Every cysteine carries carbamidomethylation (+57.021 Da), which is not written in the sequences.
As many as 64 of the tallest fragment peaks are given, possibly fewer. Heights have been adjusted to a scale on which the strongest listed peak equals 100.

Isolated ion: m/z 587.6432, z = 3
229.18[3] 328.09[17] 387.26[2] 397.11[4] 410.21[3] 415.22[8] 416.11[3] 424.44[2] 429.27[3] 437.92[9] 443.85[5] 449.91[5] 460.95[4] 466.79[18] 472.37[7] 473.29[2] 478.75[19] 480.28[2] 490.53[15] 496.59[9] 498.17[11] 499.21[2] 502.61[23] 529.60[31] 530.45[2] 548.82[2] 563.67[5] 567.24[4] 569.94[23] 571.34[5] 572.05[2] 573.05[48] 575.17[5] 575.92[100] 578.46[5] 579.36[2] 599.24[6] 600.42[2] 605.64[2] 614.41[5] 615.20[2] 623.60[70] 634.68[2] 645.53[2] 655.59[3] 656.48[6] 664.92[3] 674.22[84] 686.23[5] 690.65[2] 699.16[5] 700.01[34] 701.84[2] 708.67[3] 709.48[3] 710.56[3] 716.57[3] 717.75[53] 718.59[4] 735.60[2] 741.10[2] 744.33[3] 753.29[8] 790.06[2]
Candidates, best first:
1. [Ammonia-loss]-CIASTTSPLHTHLALR	99%
Modified residues: ammonia loss on the N-terminus
Monoisotopic mass: 1759.9039 Da
Error: +2.2 ppm
Share of listed intensity explained: 52%
Backbone bonds with an ion: 7 of 15
Source protein: Prostaglandin F2 receptor negative regulator (Ptgfrn, Q9WV91)
Residues: 169-184
Stretches of unproven order: C1-I2, P8-H12, L13-R16
Ion assignments:
229.18[3][a2] 328.09[17][b3] 387.26[2][?] 397.11[4][?] 410.21[3][?] 415.22[8][b4] 416.11[3][?] 424.44[2][?] 429.27[3][?] 437.92[9][?] 443.85[5][?] 449.91[5][?] 460.95[4][?] 466.79[18][?] 472.37[7][y4] 473.29[2][y4 iso1] 478.75[19][y13+++] 480.28[2][?] 490.53[15][?] 496.59[9][?] 498.17[11][b5-H2O] 499.21[2][b5-H2O iso1] 502.61[23][y14+++] 529.60[31][y9++] 530.45[2][?] 548.82[2][?] 563.67[5][?] 567.24[4][?] 569.94[23][?] 571.34[5][?] 572.05[2][?] 573.05[48][y10++] 575.17[5][?] 575.92[100][?] 578.46[5][?] 579.36[2][?] 599.24[6][?] 600.42[2][?] 605.64[2][?] 614.41[5][?] 615.20[2][?] 623.60[70][y11++] 634.68[2][?] 645.53[2][?] 655.59[3][?] 656.48[6][?] 664.92[3][?] 674.22[84][y12++] 686.23[5][?] 690.65[2][?] 699.16[5][?] 700.01[34][?] 701.84[2][?] 708.67[3][?] 709.48[3][?] 710.56[3][?] 716.57[3][?] 717.75[53][y13++] 718.59[4][?] 735.60[2][?] 741.10[2][?] 744.33[3][?] 753.29[8][y14++] 790.06[2][?]

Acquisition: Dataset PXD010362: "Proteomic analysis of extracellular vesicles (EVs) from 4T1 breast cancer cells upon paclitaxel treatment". Organism of origin: Mus musculus. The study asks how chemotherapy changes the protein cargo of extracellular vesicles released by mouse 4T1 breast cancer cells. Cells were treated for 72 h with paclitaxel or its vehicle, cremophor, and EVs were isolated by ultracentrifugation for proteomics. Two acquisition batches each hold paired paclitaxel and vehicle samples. Experimental condition: strain: 4T1; material: extracellular vesicles; treatment: vehicle (cremophor); time: 72 h; medium: EV-depleted medium with 5% FBS. Run on LTQ Orbitrap Elite. Fragments were measured at unit resolution, so match them within 0.5 m/z.